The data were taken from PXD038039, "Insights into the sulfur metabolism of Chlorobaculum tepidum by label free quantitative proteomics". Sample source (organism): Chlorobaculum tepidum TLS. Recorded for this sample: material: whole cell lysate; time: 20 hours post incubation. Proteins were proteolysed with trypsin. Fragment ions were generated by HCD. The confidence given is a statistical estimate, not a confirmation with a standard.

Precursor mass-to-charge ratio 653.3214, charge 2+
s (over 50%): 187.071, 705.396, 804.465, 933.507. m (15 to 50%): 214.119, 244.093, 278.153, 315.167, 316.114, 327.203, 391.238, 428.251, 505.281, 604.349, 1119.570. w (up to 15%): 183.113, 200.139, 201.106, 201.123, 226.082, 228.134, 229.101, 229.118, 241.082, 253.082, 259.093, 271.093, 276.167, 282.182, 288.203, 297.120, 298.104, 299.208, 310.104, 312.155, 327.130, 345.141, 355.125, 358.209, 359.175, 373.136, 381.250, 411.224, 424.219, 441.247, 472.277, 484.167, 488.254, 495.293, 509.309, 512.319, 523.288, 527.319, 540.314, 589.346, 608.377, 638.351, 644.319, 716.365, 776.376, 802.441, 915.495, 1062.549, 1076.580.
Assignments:
ion	m/z
y2 +MK	278.153
y3 +L	391.238
y4 +N	505.281
y5 +V	604.349
y6 +T	705.396
y7 +V	804.465
y8 +E	933.507
y9 +E	1062.549
y10 +G	1119.570
b2 +GE	187.071
b3 +G	244.093
b4 +E	373.136
y4-NH3	488.254
y8-H2O	915.495
b3-H2O	226.082
b4-H2O	355.125
b5-H2O	484.167
a4	345.141
precursor-H2O++	644.319
VT-H2O internal	183.113
NL-CO internal	200.139
VT internal	201.123
VN internal	214.119
NL internal	228.134
EV internal	229.118
EE-H2O internal	241.082
EE internal	259.093
EGE-H2O internal	298.104
TVN internal	315.167
EGE internal	316.114
VNL internal	327.203
NLM internal	359.175
TVNL internal	428.251
Call: GEGEEVTVNLMK (prob. 99%)
Molecular formula: C54H92N14O21S
Calculated monoisotopic mass: 1304.6282 Da
Error: +0.0 ppm
Protein: Magnesium-protoporphyrin IX monomethyl ester oxidative cyclase, 66 kDa subunit (bchE, H2VFK1)
Residues: 123-134